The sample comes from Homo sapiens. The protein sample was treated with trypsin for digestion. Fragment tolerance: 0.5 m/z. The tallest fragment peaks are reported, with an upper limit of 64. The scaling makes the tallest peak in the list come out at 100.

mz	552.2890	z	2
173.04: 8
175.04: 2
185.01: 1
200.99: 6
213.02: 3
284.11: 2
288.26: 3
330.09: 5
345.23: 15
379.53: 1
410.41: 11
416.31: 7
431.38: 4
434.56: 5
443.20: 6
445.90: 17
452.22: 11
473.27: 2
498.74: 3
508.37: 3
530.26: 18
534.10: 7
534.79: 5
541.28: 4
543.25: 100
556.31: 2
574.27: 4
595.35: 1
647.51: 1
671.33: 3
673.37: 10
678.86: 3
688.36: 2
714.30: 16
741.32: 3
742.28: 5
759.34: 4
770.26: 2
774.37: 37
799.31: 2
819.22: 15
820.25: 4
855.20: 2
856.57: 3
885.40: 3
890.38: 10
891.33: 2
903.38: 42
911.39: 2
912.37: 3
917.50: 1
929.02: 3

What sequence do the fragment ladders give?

Precursor m/z = 552.2890, charge = 2+, neutral mass = 1102.563 Da.

y series, read from the C-terminus, starting from water plus a proton (19.018):
y1 175.04: +156.02 = R
y2 288.26: +113.22 = L/I
y3 345.23: +56.97 = G
y4 416.31: +71.08 = A
y5 530.26: +113.95 = N
y? 673.37: +143.11 = a gap, not read here
y? 774.37: +101.00 = T
y? 903.38: +129.01 = E
What is left from the last y ion to MH+: 200.19 = a gap that may be A + E, or L/I + S, or T + V (this step gives no order)

b series (read from the N-terminus; start 1.007, a proton):
b2 200.99: +199.98 = a gap that may be A + E, or L/I + S, or T + V (this step gives no order)
b3 330.09: +129.10 = E
b5 574.27: +244.18 = a gap that may be D + E, or F + P, or L/I + M, or M(+15.99) + P (this step gives no order)
b6 688.36: +114.09 = N
b7 759.34: +70.98 = A
From the end of the b ladder to the whole peptide (MH+, less water): 326.22 = tentatively Y + Y

Together the steps give (199.98 Da)ET(143.11 Da)NAGLR, with each open stretch written as its mass. L = Leu or Ile.

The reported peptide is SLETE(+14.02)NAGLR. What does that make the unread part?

SL accounts for the 199.98 gap (calc. 200.116).
E(+14.02) accounts for the 143.11 gap (calc. 143.058).
Whole peptide: calculated 1102.562 Da, measured 1102.563.

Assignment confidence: 0.90
Assignments: 175.04 y1, 288.26 y2, 345.23 y3, 416.31 y4, 530.26 y5, 673.37 y6, 774.37 y7, 903.38 y8, 452.22 y8++, 200.99 b2, 330.09 b3, 574.27 b5, 688.36 b6, 759.34 b7, 885.40 y8-H2O, 556.31 b5-H2O, 671.33 b6-NH3, 741.32 b7-H2O, 742.28 b7-NH3, 799.31 b8-NH3, 911.39 b9-H2O, 912.37 b9-NH3, 173.04 a2, 543.25 prec-H2O++